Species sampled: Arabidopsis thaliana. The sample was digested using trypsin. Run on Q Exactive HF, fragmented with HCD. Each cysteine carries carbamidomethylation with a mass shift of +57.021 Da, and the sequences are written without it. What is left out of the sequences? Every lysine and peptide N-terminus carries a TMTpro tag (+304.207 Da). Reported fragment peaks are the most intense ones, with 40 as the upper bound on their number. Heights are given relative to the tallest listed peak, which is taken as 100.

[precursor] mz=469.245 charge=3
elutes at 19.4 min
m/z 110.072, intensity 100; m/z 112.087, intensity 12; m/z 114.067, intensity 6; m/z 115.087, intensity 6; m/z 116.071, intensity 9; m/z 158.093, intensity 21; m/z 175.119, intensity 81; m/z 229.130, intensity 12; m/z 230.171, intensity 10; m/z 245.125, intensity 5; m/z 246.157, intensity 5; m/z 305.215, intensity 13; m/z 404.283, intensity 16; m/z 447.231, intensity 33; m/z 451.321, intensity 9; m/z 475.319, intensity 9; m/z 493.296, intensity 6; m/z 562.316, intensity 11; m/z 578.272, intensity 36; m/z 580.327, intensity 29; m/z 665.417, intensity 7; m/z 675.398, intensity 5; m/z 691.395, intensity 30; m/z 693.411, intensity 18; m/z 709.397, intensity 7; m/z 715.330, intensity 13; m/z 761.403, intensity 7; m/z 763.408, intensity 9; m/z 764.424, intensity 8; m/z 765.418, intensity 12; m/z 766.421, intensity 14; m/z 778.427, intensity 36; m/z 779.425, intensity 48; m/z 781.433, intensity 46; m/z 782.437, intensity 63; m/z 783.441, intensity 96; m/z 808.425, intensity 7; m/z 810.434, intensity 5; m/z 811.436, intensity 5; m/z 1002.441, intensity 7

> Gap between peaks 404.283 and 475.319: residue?
The residue matching the gap of 71.036 is alanine (A), residue mass 71.037.

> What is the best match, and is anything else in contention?
VATDHMGQSR
Match confidence: 99%
Also possible: none close

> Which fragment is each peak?
110.072 is imm(H), 175.119 is y1, 578.272 is y5, 447.231 is y4, 691.395 is b4, 158.093 is y1-NH3, 404.283 is b1, 305.215 is tag ion, 715.330 is y6, 112.087 is imm(R-NH3), 475.319 is b2, 1002.441 is y9, 245.125 is y2-NH3

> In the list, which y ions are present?
y1, y4, y5, y6 and y9.

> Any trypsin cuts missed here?
Missed cleavages: none.

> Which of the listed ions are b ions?
b1, b2 and b4.